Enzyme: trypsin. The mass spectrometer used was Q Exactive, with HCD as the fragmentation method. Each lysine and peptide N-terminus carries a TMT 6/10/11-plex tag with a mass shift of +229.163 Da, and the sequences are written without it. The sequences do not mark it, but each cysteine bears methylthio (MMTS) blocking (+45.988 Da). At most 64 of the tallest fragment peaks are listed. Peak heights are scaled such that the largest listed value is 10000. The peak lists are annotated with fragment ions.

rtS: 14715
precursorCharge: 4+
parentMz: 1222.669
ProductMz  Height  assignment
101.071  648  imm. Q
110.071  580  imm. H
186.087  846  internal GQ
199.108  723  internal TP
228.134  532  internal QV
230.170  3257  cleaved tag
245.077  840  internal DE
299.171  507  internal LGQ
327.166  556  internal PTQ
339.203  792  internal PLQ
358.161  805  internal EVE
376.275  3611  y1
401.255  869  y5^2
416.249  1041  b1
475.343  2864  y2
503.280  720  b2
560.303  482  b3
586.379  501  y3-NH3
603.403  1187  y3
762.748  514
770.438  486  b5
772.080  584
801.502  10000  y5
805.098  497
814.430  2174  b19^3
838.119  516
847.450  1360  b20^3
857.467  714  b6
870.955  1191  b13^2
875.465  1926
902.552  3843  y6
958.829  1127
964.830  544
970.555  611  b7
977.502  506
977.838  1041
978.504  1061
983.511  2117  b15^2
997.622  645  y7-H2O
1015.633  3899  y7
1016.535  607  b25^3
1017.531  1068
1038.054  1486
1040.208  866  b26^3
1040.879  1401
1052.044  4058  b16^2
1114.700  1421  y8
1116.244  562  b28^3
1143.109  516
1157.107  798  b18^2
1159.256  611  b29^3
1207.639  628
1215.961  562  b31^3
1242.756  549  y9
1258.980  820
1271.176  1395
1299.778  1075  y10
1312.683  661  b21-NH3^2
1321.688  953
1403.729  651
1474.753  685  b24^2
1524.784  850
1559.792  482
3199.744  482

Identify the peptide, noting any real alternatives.
WSGPLSLQEVEERPQHPLQVTYSGVALDELGQVLTPTQVK
Conf.: almost certain, 99%

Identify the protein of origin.
Phosphatidylethanolamine-binding protein 1 (PEBP1, Q8MK67), residues 8 to 47.